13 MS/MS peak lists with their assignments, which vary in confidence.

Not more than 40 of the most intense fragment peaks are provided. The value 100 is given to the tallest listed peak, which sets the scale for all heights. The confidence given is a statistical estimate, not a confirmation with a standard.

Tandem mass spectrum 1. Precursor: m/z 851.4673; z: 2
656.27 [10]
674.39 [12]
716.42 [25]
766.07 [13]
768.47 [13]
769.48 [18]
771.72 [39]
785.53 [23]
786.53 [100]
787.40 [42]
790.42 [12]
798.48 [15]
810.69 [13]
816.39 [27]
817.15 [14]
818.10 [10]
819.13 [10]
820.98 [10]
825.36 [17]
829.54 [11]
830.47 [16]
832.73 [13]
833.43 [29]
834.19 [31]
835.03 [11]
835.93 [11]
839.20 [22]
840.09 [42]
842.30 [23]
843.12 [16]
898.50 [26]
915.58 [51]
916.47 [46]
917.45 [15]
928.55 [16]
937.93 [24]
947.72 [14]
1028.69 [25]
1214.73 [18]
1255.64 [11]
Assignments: y5 (786.53), y6 (915.58), y7 (1028.69), y8 (1214.73), b6 (674.39), b11 (1255.64), y5-H2O (768.47), b6-H2O (656.27), y5-NH3 or b7-H2O (769.48), b8-H2O or y6-NH3 (898.50)
Hits:
* TGVTEWLEPLEAK(+229.16), probability 90%
Elemental formula: C75[13C]4H125N16[15N]O24; Protein's organism: Homo sapiens

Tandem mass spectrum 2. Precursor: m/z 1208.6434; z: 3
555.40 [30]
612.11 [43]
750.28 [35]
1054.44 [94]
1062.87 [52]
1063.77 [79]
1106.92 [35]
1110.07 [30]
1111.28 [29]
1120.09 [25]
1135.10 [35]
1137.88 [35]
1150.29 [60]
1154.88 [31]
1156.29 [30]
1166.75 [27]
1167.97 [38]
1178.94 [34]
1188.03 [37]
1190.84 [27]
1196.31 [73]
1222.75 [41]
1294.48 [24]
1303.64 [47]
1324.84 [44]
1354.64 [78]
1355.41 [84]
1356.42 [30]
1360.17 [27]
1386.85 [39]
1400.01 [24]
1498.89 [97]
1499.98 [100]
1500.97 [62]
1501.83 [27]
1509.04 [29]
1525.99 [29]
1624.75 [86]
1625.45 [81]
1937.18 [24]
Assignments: y8 (1166.75), y10 (1324.84), y12 (1525.99), y18++ (1063.77), y19++ (1120.09), b8++ (555.40), b9 (1222.75), b9++ (612.11), b11 (1498.89), b11++ (750.28), b18++ (1106.92), b20++ (1178.94), b22++ (1303.64), b23++ (1360.17), b28++ (1624.75), b22-H2O++ (1294.48), b11 isotope (1499.98)
Hits:
* (+229.16)-VSTHVIENIYLPAAQ(+0.98)TMNSGTFNTTVDIK(+229.16), probability 30%
* (+229.16)-VSTHVIENIYLPAAQTMN(+0.98)SGTFNTTVDIK(+229.16), probability 25%
* (+229.16)-VSTHVIEN(+0.98)IYLPAAQTMNSGTFNTTVDIK(+229.16), probability 15%
* (+229.16)-VSTHVIENIYLPAAQTMNSGTFNTTVDIK(+229.16) at M+1, probability 10%
* anything else, probability 20%
Protein's organism: Homo sapiens

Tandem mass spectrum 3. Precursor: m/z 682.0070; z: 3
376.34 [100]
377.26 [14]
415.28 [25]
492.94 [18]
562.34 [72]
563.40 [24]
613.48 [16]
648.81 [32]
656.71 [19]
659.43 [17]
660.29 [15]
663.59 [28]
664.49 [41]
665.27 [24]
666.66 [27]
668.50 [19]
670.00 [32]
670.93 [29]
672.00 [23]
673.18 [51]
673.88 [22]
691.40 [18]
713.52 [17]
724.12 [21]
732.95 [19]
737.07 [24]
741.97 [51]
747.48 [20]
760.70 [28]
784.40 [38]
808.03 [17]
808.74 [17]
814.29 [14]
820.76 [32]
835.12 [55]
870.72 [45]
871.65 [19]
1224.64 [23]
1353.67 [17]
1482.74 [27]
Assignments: y1 (376.34), y2 (562.34), y3 (691.40), y8++ (648.81), b13 (1224.64), b14 (1353.67), b15 (1482.74), b15++ (741.97), b16++ (835.12), b14-H2O++ (668.50), b15-H2O++ (732.95), y1 isotope (377.26), y2 isotope (563.40)
Hits:
* TSSGLGGSTTDFLEEWK(+229.16), probability 90%
Elemental formula: C87[13C]4H139N20[15N]O32; Protein's organism: Homo sapiens

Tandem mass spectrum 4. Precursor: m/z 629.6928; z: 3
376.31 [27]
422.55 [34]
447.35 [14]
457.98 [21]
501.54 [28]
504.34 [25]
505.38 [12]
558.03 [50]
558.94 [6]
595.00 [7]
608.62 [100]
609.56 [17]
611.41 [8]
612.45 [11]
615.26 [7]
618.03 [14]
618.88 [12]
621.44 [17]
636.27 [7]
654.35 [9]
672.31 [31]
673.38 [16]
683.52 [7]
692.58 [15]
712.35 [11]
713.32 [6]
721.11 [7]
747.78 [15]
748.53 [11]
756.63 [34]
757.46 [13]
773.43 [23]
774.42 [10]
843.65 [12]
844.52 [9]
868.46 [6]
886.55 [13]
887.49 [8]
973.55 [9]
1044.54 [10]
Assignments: y1 (376.31), y2 (447.35), y3 (504.34), y6 (843.65), y6++ (422.55), y7++ (457.98), y8++ (501.54), y9++ (558.03), y10++ (608.62), b7 (672.31), b8 (773.43), b9 (886.55), b10 (973.55), b11 (1044.54), b14++ (692.58), b15++ (721.11), b16++ (756.63), b7-H2O (654.35), b9-H2O (868.46), b14-H2O++ (683.52), b7 isotope (673.38), b8 isotope (774.42), b9 isotope (887.49)
Hits:
* SLSSPTVTLSAPLEGAK(+229.16), probability 99%
Elemental formula: C80[13C]4H144N19[15N]O28; Protein's organism: Homo sapiens

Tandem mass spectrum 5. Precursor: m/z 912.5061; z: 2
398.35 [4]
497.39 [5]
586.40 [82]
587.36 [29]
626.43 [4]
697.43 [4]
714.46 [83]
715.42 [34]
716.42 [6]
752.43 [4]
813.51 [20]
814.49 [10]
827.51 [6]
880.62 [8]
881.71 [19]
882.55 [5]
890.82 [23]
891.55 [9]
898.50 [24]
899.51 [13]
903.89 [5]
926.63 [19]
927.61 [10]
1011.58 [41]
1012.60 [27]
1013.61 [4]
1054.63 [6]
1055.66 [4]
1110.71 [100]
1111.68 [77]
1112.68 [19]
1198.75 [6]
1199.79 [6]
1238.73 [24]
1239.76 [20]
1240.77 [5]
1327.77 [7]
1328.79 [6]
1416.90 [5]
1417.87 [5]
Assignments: y7 (827.51), y8 (898.50), y9 (1011.58), y10 (1110.71), b4 (714.46), b5 (813.51), b6 (926.63), y9-H2O++ (497.39), b4-NH3 (697.43), b4 isotope (715.42), b5 isotope (814.49), y8 isotope (899.51), b6 isotope (927.61), y9 isotope (1012.60), y10 isotope (1111.68)
Hits:
* (+229.16)-ELQ(+0.98)LVLAEAHDSLR, probability 45%
* anything else, probability 55%

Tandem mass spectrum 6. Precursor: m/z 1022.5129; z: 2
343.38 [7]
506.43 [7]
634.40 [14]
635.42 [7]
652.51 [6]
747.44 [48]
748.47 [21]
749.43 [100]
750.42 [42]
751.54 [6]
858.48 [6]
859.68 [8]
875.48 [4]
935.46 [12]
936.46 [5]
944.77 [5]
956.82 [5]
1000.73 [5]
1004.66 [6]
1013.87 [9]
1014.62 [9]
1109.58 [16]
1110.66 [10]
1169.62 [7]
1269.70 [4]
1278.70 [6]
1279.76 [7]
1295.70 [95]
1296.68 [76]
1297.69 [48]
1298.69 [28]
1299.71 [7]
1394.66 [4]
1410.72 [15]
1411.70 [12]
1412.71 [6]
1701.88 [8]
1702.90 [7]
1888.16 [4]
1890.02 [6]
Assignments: y4 (747.44), y5 (875.48), y7 (1109.58), y9 (1295.70), y10 (1410.72), y12 (1701.88), b1 (343.38), b2 (506.43), b3 (634.40), b4 (749.43), b6 (935.46), b8 (1169.62), b10 (1394.66), y5-NH3 (858.48), y9-NH3 (1278.70), b9-H2O (1279.76), a9 (1269.70), precursor-H2O++ (1013.87), b3 isotope (635.42), y4 isotope (748.47), b4 isotope (750.42), b6 isotope (936.46), y7 isotope (1110.66), y9 isotope (1296.68), y10 isotope (1411.70), y12 isotope (1702.90)
Hits:
* (+229.16)-IYQN(+0.98)GESFQPNC(+57.02)K(+229.16), probability 98%
Elemental formula: C84[13C]8H140N20[15N]2O28S; Protein's organism: Homo sapiens

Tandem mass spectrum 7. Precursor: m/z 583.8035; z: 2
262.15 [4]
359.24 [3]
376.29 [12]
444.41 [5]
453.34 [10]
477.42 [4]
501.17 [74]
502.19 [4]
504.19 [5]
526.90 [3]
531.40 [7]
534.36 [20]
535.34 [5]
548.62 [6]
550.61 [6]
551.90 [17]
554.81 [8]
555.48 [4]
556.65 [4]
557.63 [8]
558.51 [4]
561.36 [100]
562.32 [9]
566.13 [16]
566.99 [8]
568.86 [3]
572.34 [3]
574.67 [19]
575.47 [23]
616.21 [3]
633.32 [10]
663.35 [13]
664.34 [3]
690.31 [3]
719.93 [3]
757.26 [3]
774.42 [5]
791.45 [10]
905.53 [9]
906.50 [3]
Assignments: y1 (376.29), y2 (477.42), y3 (534.36), y4 (663.35), y5 (791.45), y6 (905.53), y6++ (453.34), y7++ (526.90), b2 (262.15), b4 (504.19), b5 (633.32), b6 (690.31), b5-NH3 (616.21), precursor-H2O++ (574.67), y3 isotope (535.34), y4 isotope (664.34), y6 isotope (906.50)
Hits:
* NFNQEGTK(+229.16), probability 99%
Elemental formula: C47[13C]4H80N13[15N]O17; Protein's organism: Homo sapiens

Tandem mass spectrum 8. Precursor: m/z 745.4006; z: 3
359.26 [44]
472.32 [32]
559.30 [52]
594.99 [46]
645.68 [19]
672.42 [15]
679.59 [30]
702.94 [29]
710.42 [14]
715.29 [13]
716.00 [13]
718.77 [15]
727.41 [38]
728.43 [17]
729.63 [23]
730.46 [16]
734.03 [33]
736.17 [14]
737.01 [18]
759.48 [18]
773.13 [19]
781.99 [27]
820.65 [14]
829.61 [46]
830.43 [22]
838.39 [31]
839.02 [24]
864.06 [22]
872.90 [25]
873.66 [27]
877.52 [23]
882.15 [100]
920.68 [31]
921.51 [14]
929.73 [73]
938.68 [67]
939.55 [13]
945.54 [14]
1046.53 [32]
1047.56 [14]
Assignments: y3 (359.26), y4 (472.32), y5 (559.30), y6 (672.42), y7 (759.48), y8 (830.43), y9 (945.54), y10 (1046.53), y13++ (679.59), y14++ (737.01), b5 (877.52), b8++ (594.99), b9++ (645.68), b12++ (781.99), b13++ (838.39), b14++ (882.15), b15++ (938.68), b12-H2O++ (773.13), b13-H2O++ (829.61), b15-H2O++ (929.73), b10++ or y17+++ (702.94), y10 isotope (1047.56)
Hits:
* QK(+229.16)EFDPTITDASLSLPSR, probability 99%
Elemental formula: C95[13C]4H161N24[15N]O33; Protein's organism: Homo sapiens

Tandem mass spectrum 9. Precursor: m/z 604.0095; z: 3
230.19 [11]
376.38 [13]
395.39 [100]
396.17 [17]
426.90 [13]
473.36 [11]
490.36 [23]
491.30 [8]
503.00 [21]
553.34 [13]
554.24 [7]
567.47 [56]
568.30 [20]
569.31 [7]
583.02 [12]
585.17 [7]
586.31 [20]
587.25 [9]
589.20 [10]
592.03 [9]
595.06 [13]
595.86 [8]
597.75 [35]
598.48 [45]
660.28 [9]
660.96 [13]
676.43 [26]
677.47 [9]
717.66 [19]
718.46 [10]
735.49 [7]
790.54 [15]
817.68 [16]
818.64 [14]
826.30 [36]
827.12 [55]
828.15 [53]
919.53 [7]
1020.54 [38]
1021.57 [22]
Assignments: y1 (376.38), y2 (490.36), y3 (676.43), y5 (919.53), y6 (1020.54), b3++ (395.39), b5++ (503.00), b6++ (567.47), b7++ (660.28), b8++ (717.66), y2-NH3 (473.36), precursor-H2O+++ (597.75), y2 isotope (491.30), y3 isotope (677.47), y6 isotope (1021.57)
Hits:
* (+229.16)-K(+229.16)SDTNEWNK(+229.16) at M+1, probability 99%
Elemental formula: C71[13C]12H132N17[15N]3O24; Protein's organism: Homo sapiens

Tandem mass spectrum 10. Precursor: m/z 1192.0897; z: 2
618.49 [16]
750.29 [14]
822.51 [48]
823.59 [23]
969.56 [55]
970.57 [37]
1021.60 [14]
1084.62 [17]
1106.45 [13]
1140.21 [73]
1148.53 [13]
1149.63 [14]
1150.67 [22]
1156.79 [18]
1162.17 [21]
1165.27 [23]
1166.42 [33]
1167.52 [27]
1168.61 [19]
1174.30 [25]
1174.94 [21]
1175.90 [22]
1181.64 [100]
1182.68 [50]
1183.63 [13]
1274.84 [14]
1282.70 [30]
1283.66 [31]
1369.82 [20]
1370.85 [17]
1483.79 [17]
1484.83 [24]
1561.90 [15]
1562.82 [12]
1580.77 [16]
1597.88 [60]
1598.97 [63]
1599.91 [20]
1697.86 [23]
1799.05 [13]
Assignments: y4 (618.49), y6 (822.51), y7 (969.56), y8 (1084.62), y9 (1181.64), y10 (1282.70), y11 (1369.82), y12 (1483.79), y13 (1597.88), b16 (1561.90), y13-NH3 (1580.77), y6 isotope (823.59), y7 isotope (970.57), y9 isotope (1182.68), y11 isotope (1370.85), b16 isotope (1562.82), y13 isotope (1598.97)
Hits:
* IGGDAATTVNNSTPDFGFGGQK(+229.16), probability 90%
Elemental formula: C100[13C]4H160N27[15N]O36; Protein's organism: Homo sapiens

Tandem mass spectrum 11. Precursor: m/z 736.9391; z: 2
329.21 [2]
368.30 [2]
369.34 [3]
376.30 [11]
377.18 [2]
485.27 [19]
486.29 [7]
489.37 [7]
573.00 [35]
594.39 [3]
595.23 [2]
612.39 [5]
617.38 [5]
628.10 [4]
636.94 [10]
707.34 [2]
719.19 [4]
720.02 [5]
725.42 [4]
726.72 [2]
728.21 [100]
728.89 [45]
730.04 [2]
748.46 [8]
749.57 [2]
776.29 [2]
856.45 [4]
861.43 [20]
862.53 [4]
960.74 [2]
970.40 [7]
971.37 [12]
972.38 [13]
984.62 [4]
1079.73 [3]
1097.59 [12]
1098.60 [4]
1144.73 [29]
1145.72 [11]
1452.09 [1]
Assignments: y1 (376.30), y2 (489.37), y3 (617.38), y4 (748.46), y5 (861.43), y6 (960.74), y8 (1144.73), y8++ (573.00), y9++ (636.94), b3 (329.21), b6 (612.39), b7 (725.42), b8 (856.45), b9 (984.62), b10 (1097.59), b6-H2O (594.39), b7-H2O (707.34), b10-H2O (1079.73), a5 (485.27), precursor-H2O++ (728.21), precursor-NH3++ (728.89), y1 isotope (377.18), y4 isotope (749.57), y5 isotope (862.53), b10 isotope (1098.60), y8 isotope (1145.72)
Hits:
* SLQPSVLMQLK(+229.16), probability 99%
Elemental formula: C63[13C]4H118N15[15N]O18S; Protein's organism: Homo sapiens

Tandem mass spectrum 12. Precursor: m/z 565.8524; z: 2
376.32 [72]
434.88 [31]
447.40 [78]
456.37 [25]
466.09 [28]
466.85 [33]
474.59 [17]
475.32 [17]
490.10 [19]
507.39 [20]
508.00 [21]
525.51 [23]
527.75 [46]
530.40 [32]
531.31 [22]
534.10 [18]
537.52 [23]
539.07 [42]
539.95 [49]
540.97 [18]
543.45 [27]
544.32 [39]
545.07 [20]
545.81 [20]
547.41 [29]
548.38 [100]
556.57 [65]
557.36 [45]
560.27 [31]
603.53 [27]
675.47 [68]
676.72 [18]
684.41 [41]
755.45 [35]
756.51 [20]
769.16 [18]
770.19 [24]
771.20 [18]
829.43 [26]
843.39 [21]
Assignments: y1 (376.32), y2 (447.40), y4 (675.47), y7++ (466.85), b5 (456.37), b7 (684.41), b8 (755.45), y3-NH3 (543.45), b8 isotope (756.51)
Hits:
* VVSGIDLAK(+229.16), probability 98%
Elemental formula: C48[13C]4H92N11[15N]O15; Protein's organism: Homo sapiens

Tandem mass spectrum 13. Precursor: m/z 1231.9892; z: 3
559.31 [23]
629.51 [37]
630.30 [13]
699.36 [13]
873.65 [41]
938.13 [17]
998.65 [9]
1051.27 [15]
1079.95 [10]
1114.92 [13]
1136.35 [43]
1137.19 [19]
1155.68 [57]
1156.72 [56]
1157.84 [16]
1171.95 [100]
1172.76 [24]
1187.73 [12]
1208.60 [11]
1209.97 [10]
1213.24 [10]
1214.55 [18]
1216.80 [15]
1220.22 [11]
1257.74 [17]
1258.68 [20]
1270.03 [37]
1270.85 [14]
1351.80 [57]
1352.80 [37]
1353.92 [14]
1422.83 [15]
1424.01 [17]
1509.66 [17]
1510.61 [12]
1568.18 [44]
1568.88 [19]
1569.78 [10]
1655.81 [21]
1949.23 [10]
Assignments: y10 (1155.68), y12 (1351.80), y13 (1422.83), y26++ (1568.18), b3 (559.31), b7 (1257.74), b7++ (629.51), b11++ (873.65), b12++ (938.13), b14++ (1051.27), b15++ (1079.95), b16++ (1136.35), b17++ (1171.95), b18++ (1220.22), b19++ (1270.03), y12 isotope (1352.80)
Hits:
* (+229.16)-LTDPK(+229.16)EDPIYDEPEGLAPVPPQGLYDLPR at M+1, probability 90%
Elemental formula: C163[13C]8H264N36[15N]2O52; Protein's organism: Homo sapiens

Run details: Species sampled: Homo sapiens. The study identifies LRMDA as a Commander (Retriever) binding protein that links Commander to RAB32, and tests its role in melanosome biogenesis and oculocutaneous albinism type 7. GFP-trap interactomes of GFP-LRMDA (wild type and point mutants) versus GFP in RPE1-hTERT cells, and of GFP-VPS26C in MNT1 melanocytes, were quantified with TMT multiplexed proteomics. Experimental condition: material: GFP-trap pulldown from cultured cells; treatment: GFP-trap pull-down; method: TMT 10plex, high-pH fractionated, SPS-MS3, Proteome Discoverer result file. Peptides were produced with trypsin as the protease. Method used for fragmentation: CID. MS2 resolution: low (0.5 m/z tolerance).